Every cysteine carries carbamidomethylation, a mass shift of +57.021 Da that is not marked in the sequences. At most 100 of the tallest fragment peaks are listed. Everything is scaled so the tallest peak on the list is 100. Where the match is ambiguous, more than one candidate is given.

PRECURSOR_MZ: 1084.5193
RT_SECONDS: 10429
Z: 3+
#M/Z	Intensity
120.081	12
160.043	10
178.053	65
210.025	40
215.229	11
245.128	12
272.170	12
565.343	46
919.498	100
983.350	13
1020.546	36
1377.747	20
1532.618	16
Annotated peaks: 919.498 = y8 | 565.343 = y5 | 1020.546 = y9 | 1377.747 = y12 | 1532.618 = b15 | 120.081 = imm(F) | 272.170 = y2 | 245.128 = int. PF
First choice: FSMAIPSHEDSGSGEPTGSPFLTPEQPPVPR (tentative, 60%)
Observed mass: 3250.536 Da

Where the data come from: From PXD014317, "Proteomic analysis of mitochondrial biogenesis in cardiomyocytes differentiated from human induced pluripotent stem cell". The study's record names Homo sapiens and Mus musculus. Experimental condition: material: heart; time: adult (90 days); extract: mitochondria-enriched protein extract. Proteins were proteolysed with trypsin. The instrument was Q Exactive.